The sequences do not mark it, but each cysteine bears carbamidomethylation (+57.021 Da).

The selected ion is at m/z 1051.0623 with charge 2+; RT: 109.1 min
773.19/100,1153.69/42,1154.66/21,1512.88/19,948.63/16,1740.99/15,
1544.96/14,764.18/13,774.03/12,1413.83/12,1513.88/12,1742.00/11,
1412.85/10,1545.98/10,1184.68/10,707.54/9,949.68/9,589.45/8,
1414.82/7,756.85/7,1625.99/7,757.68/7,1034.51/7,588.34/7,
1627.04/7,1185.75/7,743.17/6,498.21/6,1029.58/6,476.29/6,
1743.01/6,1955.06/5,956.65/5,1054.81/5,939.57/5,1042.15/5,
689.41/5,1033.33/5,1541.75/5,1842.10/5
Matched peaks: 476.29 y4, 589.45 y5, 948.63 y8, 1544.96 y13, 773.19 y13^2+, 939.57 b8, 1153.69 b10, 1413.83 b12, 707.54 b12^2+, 1512.88 b13, 1625.99 b14, 1740.99 b15, 1842.10 b16, 1955.06 b17, 1029.58 y9-H2O, 764.18 y13-H2O^2+, 1042.15 p-H2O^2+, 949.68 y8 isotope, 1154.66 b10 isotope, 1414.82 b12 isotope, 1513.88 b13 isotope, 1545.98 y13 isotope, 1627.04 b14 isotope, 1742.00 b15 isotope
Proposed peptides:
#1 LSQIDPERDVPYVLDTIK | firm, 99%
Modified residues: none
Formula: C94H153N23O31
Calculated mass: 2100.1103 Da
Mass error: -0.1 ppm
Intensity explained: 77%
Protein match: Uroporphyrinogen decarboxylase (hemE, A6QI15)
Protein positions: 111-128
Organism: Staphylococcus aureus
Neutral mass: 2100.110 Da
Residues whose order the peaks leave open: L1-D5, P6-R8, D9-V10, P11-Y12

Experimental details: This sample is of Staphylococcus aureus subsp. aureus str. Newman origin. The sample: strain: Newman; material: cells; medium: chemically defined medium without methionine; treatment: methionine addition after methionine deprivation; dose: 10 mM methionine; time: 240 min after methionine addition; method: Orbitrap Elite, label-free. Cleaved with trypsin. For these spectra the fragmentation method was CID. Fragment tolerance: 0.5 m/z.